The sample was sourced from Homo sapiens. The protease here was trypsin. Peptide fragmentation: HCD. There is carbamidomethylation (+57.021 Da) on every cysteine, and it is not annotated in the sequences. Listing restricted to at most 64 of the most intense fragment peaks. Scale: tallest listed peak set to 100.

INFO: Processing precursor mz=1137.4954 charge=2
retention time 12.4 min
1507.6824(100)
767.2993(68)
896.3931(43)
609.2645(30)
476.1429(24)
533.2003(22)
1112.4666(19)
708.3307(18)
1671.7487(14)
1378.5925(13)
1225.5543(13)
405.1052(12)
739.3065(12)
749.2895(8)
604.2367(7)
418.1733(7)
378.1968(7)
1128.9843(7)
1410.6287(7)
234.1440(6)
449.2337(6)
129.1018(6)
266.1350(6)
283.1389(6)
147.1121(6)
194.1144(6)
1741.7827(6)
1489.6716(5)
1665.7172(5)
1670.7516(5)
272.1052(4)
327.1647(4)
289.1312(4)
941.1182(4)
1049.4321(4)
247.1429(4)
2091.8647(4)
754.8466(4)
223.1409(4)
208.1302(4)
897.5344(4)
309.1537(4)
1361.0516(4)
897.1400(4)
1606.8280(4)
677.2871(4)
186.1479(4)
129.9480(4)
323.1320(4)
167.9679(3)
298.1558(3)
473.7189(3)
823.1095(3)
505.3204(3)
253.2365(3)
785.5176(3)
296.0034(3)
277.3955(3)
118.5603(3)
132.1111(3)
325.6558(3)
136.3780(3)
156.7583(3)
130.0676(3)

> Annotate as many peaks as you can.
147.11 -> y1, 234.14 -> y2, 378.20 -> y4, 449.23 -> y5, 609.26 -> y6, 708.33 -> y7, 896.39 -> y9, 1112.47 -> y11, 1225.55 -> y12, 1410.63 -> y14, 1507.68 -> y15, 1670.75 -> y16, 1741.78 -> y17, 289.13 -> b2, 418.17 -> b3, 533.20 -> b4, 604.24 -> b5, 767.30 -> b6, 1049.43 -> b9, 1378.59 -> b12, 1665.72 -> b15, 129.10 -> y1-H2O, 1489.67 -> y15-H2O, 272.11 -> b2-NH3, 749.29 -> b6-H2O, 739.31 -> a6, 1128.98 -> parent-NH3++, 283.14 -> int PGQ, 405.11 -> int CED, 476.14 -> int CEDA

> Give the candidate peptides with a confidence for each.
KCEDAYPGQITDGMVCAGSSK, secure

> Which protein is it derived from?
Kallikrein-8 (KLK8, O60259), residues 183 to 203.

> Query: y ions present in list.
y1, y2, y4, y5, y6, y7, y9, y11, y12, y14, y15, y16 and y17.

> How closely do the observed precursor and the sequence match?
The m/z should be 1137.4954 in theory, so the error is 0.0 ppm.

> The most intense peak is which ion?
The peak at m/z 1507.6824 is assigned to y15, which represents the last 15 residues (PGQITDGMVCAGSSK), charge 1+.